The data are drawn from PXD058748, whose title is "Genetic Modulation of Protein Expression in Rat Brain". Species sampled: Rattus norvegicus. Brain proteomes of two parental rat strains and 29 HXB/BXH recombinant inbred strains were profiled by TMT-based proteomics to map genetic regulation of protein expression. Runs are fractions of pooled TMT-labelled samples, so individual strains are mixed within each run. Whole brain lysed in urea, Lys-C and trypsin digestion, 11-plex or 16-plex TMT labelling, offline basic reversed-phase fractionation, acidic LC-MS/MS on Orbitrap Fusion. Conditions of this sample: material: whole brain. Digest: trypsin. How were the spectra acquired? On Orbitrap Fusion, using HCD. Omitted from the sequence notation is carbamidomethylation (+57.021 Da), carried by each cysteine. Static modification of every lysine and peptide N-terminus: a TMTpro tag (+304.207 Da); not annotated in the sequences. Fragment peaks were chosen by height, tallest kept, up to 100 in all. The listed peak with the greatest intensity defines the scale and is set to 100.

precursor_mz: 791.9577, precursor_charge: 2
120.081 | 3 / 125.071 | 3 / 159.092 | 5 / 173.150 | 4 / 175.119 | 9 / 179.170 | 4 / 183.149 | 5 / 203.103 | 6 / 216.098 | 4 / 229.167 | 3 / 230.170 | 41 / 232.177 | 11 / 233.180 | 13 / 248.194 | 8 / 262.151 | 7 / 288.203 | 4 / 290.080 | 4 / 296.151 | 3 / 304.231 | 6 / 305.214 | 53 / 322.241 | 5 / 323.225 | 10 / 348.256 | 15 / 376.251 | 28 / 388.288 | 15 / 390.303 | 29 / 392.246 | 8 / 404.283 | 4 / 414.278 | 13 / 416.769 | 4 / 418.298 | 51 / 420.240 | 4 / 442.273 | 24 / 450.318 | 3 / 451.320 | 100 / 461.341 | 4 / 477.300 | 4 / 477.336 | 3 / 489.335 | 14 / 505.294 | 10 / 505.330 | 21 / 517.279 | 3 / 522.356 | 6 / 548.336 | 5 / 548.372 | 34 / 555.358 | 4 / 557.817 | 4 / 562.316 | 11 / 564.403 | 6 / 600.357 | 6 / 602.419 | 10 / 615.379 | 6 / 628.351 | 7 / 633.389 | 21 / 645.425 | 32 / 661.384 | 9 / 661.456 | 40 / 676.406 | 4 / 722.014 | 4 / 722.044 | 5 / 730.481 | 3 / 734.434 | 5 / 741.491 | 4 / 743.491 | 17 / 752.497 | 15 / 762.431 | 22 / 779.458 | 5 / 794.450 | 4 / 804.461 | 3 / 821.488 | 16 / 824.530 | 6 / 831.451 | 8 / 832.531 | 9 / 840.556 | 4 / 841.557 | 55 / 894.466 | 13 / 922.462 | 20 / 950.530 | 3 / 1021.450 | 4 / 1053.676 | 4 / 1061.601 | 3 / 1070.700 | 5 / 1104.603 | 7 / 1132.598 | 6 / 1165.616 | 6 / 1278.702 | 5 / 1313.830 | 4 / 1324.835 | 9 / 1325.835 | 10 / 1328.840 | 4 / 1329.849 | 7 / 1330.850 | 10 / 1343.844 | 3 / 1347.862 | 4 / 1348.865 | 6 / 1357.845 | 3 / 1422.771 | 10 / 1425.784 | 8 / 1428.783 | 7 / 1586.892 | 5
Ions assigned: 451.320 is y1; 564.403 is y2; 661.456 is y3; 821.488 is y4; 950.530 is y5; 1165.616 is y7; 418.298 is b1; 505.330 is b2; 633.389 is b3; 762.431 is b4; 922.462 is b5; 1132.598 is b7; 804.461 is y4-NH3; 615.379 is b3-H2O; 390.303 is a1; 477.336 is a2; 734.434 is a4; 894.466 is a5; 1104.603 is a7; 305.214 is intact tag
First choice: LSQECPIK
P(correct): 99%
Alternative assignments: none in contention
Modifications: only the fixed ones | Taxon: Rattus norvegicus | Measured neutral mass: 1581.901 Da | Residues whose order the peaks leave open: none